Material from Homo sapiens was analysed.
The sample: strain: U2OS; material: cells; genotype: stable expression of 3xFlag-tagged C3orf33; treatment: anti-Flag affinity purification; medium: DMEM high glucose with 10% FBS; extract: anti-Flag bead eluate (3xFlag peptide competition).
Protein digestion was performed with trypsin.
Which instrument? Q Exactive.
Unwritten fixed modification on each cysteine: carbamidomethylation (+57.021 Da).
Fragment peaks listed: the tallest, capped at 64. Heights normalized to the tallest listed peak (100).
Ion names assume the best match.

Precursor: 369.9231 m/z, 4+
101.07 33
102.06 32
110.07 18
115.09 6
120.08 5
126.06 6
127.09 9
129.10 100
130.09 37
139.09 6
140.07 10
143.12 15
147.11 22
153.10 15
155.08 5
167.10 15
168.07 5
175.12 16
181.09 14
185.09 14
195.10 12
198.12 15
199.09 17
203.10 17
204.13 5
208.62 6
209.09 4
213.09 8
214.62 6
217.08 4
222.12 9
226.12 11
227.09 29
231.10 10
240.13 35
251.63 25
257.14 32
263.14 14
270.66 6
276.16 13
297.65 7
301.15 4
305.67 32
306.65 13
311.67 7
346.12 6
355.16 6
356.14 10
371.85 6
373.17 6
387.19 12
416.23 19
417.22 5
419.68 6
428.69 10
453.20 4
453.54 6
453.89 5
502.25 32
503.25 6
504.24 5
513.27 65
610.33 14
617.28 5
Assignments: 129.10 y1-H2O | 130.09 y1-NH3 | 102.06 imm(E) | 502.25 y4 | 251.63 y4^2+ | 147.11 y1 | 203.10 y3^2+ | 276.16 y2 | 387.19 y3-H2O | 231.10 b2 | 346.12 b3 | 617.28 y5
Sequence: TEDEKEKDPEEK - 99%
Modifications: none; Chemical formula: C60H97N15O28; Share of listed intensity explained: 33%; Cleavages seen: 7 of 11; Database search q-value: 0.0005; Organism: Homo sapiens; Precursor neutral mass: 1475.663 Da; Stretches of unproven order: T1-E2, E4-K7